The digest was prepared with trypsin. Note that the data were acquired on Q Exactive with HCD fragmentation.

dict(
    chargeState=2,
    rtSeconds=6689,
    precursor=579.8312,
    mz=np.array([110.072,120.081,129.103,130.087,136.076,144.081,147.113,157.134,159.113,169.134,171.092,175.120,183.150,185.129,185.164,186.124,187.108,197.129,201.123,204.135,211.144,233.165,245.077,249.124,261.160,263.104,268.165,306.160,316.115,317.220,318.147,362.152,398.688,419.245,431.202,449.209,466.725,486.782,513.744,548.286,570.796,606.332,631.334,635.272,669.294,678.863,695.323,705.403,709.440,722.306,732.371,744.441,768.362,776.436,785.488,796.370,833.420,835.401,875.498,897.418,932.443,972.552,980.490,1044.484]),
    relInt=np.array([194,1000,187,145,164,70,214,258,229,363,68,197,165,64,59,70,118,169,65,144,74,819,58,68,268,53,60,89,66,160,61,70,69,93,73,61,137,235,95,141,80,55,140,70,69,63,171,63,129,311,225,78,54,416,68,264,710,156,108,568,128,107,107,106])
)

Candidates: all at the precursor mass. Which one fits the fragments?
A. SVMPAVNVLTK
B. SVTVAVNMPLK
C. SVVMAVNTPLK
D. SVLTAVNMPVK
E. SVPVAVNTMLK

SVPVAVNTMLK, listed as E. Count the b and y ions that match: 5 for A, 4 for B, 4 for C, 4 for D and 8 for E.

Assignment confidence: confident
Labelled peaks:
mz,ion
129.103,y1-H2O+
130.087,y1-NH3+
147.113,y1+
159.113,a2+
187.108,b2+
486.782,y9++
606.332,y5+
705.403,y6+
776.436,y7+
875.498,y8+
972.552,y9+